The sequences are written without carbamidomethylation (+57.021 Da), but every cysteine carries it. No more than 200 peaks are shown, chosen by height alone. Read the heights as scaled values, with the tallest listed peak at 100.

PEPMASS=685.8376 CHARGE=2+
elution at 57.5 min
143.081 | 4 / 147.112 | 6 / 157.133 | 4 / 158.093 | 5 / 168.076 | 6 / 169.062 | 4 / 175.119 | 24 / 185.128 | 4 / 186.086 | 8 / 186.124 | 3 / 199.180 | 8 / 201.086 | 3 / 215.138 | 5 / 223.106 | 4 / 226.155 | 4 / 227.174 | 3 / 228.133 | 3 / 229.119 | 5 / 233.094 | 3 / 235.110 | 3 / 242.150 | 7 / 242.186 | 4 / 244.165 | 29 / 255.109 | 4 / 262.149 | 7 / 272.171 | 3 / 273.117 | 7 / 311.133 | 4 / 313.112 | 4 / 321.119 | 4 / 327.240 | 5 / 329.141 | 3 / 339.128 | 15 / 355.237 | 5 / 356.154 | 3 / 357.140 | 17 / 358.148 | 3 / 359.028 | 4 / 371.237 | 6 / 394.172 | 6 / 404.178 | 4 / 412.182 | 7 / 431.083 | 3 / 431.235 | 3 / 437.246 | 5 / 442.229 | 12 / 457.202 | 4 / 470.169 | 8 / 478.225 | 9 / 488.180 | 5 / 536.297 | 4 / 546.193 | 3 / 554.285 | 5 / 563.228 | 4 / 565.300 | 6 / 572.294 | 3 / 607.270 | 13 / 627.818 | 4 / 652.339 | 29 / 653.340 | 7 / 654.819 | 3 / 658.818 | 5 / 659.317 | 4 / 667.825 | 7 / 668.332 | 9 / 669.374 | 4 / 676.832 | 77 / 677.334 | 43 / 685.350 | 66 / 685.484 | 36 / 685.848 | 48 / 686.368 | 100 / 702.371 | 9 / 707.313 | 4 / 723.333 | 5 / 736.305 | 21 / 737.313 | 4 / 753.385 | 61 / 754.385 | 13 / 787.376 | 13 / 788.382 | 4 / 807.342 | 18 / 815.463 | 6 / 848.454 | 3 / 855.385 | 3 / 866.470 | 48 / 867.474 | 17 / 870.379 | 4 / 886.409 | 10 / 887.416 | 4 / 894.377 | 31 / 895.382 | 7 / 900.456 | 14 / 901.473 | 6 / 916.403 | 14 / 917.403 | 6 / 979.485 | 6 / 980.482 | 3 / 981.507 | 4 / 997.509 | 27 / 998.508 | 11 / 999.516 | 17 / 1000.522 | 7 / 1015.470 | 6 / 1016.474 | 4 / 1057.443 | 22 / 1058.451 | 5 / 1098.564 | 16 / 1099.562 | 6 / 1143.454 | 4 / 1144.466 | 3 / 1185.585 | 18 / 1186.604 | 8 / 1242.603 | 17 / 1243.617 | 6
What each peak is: a2 (158.09); b2-H2O (168.08); b2-NH3 (169.06); y1 (175.12); b2 (186.09); internal LT (215.14); internal TM (233.09); b3-H2O (255.11); b3 (273.12); b4-H2O (356.15); b4-NH3 (357.14); y3 (437.25); internal SQYV (478.23); b5-NH3 (488.18); y4 (565.30); y5 (652.34); y5 isotope (653.34); precursor-H2O++ (676.83); precursor-H2O++ isotope (677.33); y6 (753.39); y6 isotope (754.39); y7-H2O (848.45); y7 (866.47); y7 isotope (867.47); b9-H2O (916.40); b9-H2O isotope (917.40); y8-H2O (979.49); y8-H2O isotope (980.48); y8 (997.51); y8 isotope (998.51); y9 (1098.56); y9 isotope (1099.56); y10 (1185.59); y11 (1242.60); y11 isotope (1243.62)
Peptide: QGSTMLTSQYVR
ID confidence: very high
Mods: none
Species: Cricetulus griseus
Cleavage: one end was not made by the enzyme
Stretches of unproven order: Y10-V11

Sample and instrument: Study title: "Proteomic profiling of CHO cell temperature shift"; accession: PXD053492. The sample is from Cricetulus griseus. The sample: strain: CHO-K1 (monoclonal antibody producing); material: cells; medium: SFM-II; treatment: temperature shift to 31 °C. Digested with trypsin. Mass spectrometer Orbitrap Eclipse, fragmentation HCD.